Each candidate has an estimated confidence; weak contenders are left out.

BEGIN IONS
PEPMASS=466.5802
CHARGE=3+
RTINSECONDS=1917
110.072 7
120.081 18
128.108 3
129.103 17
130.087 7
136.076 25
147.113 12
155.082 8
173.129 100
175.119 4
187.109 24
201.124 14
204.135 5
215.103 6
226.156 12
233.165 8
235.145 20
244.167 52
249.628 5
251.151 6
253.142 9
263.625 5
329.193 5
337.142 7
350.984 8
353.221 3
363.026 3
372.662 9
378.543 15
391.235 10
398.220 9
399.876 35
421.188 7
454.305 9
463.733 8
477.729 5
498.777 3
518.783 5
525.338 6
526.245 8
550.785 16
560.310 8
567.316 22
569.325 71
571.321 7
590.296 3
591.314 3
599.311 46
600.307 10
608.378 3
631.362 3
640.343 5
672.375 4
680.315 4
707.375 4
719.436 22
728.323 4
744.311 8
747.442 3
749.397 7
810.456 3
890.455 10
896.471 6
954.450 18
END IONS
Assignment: SLPGFSHM[Oxidation]APLPK - 0.99
Theoretical neutral mass: 1396.7173 Da | Precursor error: +1.0 ppm | Share of listed intensity explained: 47% | Backbone bonds with an ion: 8 of 12 | Source protein: Apolipoprotein F (APOF, Q13790) | Species: Homo sapiens | Measured neutral mass: 1396.719 Da
Interpreted peaks:
147.113: y1
244.167: y2
454.305: y4
525.338: y5
672.375: y6
896.471: y8
550.785: y10++
599.311: y11++
399.876: y11+++
201.124: b2
129.103: y1-H2O
130.087: y1-NH3
226.156: y2-H2O
608.378: y6-CH4SO
518.783: y10-CH4SO++
173.129: a2
526.245: int PGFSH
110.072: immonium H
120.081: immonium F

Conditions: The sample under study is from Homo sapiens. The protease here was trypsin. Fragmented using HCD.